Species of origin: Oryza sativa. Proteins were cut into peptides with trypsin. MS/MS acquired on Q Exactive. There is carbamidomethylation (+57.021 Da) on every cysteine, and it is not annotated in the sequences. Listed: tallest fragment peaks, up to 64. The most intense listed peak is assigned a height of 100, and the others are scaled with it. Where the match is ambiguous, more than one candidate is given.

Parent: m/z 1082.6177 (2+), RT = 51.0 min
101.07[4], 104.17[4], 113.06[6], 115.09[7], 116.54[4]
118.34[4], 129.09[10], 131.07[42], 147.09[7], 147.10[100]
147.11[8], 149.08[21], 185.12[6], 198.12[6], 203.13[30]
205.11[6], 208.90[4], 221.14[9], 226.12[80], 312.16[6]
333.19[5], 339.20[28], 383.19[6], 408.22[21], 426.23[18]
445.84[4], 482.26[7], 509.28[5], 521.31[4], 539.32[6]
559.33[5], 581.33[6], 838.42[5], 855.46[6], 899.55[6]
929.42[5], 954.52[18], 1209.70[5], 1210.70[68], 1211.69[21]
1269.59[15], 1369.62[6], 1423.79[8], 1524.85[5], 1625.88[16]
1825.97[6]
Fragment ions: y1 at 147.11 | y5 at 559.33 | y9 at 899.55 | y12 at 1210.70 | y14 at 1423.79 | y15 at 1524.85 | y16 at 1625.88 | b2 at 226.12 | b3 at 339.20 | b4 at 426.23 | b5 at 539.32 | b8 at 855.46 | b9 at 954.52 | b4-18 at 408.22 | b5-18 at 521.31 | b8-17 at 838.42 | a2 at 198.12 | internal PVD at 312.16 | internal PVDA at 383.19 | internal PVDAV at 482.26 | internal PVDAVV at 581.33 | immonium Q at 101.07
Candidate sequences:
1. PQLSLTTNVPVDAVVAADIIK - 99%
Chemical formula: C97H166N24O31
Matched intensity: 50%
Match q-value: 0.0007
From protein: L-dopachrome isomerase (Os06g0699500, Q0D9T7)
Position in protein: 2-22
Taxon: Oryza sativa
Measured neutral mass: 2163.221 Da